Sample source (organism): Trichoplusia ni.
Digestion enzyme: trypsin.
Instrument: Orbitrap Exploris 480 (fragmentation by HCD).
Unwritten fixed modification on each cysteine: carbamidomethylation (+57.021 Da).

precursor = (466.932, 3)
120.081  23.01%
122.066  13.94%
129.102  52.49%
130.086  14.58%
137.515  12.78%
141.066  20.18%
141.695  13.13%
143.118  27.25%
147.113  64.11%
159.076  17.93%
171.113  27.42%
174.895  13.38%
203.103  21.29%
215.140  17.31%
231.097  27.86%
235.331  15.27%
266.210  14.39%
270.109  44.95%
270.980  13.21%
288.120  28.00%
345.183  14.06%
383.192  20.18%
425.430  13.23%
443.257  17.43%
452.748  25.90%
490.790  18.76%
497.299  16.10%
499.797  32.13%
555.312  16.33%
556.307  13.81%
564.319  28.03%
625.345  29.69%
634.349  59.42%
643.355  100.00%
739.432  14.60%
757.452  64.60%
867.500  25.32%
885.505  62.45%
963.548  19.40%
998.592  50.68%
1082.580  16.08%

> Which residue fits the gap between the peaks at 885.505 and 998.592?
The peaks are 113.087 apart, matching leucine or isoleucine (L/I) with residue mass 113.084.

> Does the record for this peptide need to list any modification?
No reportable modification.

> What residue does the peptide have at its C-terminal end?
The residue is lysine (K).

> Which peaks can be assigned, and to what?
ion	m/z
y1	147.11
y4	497.30
y6	757.45
y7	885.51
y7²⁺	443.26
y8	998.59
y8²⁺	499.80
y9²⁺	564.32
y11²⁺	643.36
b2	171.11
y1-H2O	129.10
y1-NH3	130.09
y9-H2O²⁺	555.31
y11-H2O²⁺	634.35
b4-H2O	383.19
a2	143.12
internal GT-H2O	141.07
internal GT	159.08
internal TE-CO	203.10
internal TE	231.10
internal GTE-H2O	270.11
internal GTE	288.12
immonium F	120.08

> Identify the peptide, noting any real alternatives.
LGTELQIFRGHK (confidence 0.99)